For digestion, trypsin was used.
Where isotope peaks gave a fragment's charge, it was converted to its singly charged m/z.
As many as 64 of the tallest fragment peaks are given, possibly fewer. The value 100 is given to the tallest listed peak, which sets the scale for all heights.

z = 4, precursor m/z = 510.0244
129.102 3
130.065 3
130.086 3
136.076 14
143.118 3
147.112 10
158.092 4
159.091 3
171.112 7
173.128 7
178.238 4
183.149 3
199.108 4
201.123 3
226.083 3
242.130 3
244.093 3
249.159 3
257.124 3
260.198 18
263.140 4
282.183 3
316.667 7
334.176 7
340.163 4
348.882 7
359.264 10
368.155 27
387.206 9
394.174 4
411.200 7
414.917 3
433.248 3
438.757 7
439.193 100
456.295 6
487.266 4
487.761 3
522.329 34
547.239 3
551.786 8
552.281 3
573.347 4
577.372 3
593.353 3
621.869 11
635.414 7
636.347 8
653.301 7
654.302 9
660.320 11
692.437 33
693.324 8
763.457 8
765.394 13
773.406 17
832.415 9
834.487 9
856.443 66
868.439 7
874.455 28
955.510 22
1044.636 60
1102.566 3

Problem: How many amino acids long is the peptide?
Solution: Its length is 18 residues.

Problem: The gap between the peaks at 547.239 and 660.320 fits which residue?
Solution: A residue mass of 113.084, that of leucine or isoleucine (L/I), matches the observed gap of 113.081.

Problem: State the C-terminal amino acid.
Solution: It is lysine (K).

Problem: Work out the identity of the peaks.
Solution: 856.443 b8-H2O, 522.329 y4, 692.437 y6, 874.455 b8, 955.510 b9-H2O, 260.198 y2, 773.406 b7, 136.076 Y immonium, 660.320 b6, 359.264 y3, 147.112 y1, 387.206 b7^2, 693.324 b13-NH3^2, 551.786 b10^2, 173.128 internal-TV-CO, 334.176 internal-GIY, 635.414 y5, 171.112 internal-GI, 487.266 b9^2, 263.140 internal-YV, 129.102 y1-H2O, 226.083 internal-EN-H2O, 1102.566 b10, 201.123 internal-TV, 130.086 y1-NH3, 547.239 b5, 244.093 internal-EN, 433.248 internal-GIYV, 143.118 internal-GI-CO

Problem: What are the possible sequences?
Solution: SAHHNLLTVENEGIYVLK
Posterior probability: 99%

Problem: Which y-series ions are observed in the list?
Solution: y1, y2, y3, y4, y5 and y6.

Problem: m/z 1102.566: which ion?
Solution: That peak, m/z 1102.566, is b10: the first 10 residues (SAHHNLLTVE), charge 1+.

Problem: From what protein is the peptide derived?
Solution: Transmembrane protein 87A (LOC113497279, A0A7E5VW43, Trichoplusia ni), residues 144 to 161.

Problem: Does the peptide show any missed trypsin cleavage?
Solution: It has none.